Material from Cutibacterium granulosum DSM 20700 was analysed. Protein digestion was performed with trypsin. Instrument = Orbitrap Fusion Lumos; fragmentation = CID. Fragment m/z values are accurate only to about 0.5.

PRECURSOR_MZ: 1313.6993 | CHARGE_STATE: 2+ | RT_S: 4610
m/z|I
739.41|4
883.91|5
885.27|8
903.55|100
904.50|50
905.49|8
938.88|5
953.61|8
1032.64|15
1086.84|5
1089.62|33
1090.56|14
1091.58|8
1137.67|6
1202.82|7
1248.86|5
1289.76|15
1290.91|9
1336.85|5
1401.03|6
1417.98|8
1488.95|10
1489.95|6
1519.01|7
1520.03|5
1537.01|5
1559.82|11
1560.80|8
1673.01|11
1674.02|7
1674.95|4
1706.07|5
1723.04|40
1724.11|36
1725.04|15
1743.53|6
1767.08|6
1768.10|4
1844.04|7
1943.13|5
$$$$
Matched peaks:
y8+	903.55
y9+	1032.64
y10+	1089.62
y11+	1202.82
y12+	1289.76
y13+	1417.98
y14+	1488.95
y15+	1559.82
y16+	1673.01
b10+	953.61
b12+	1137.67
b14+	1336.85
b16+	1537.01
b18+	1723.04
b16-H2O+	1519.01
b18-NH3+	1706.07
y8+ isotope	904.50
y10+ isotope	1090.56
y12+ isotope	1290.91
y14+ isotope	1489.95
y15+ isotope	1560.80
y16+ isotope	1674.02
b18+ isotope	1724.11
Sequences that fit: {"LVDVGEAVGIIAAQSIGEPGTQLTMR at M+1": "90%"}
Explained intensity: 80%
Protein match: DNA-directed RNA polymerase subunit beta' (rpoC, A0A9X5LVD1)
Protein positions: 970-995
Organism: Cutibacterium granulosum
Residues the ladder does not order: L1-I10, P19-R26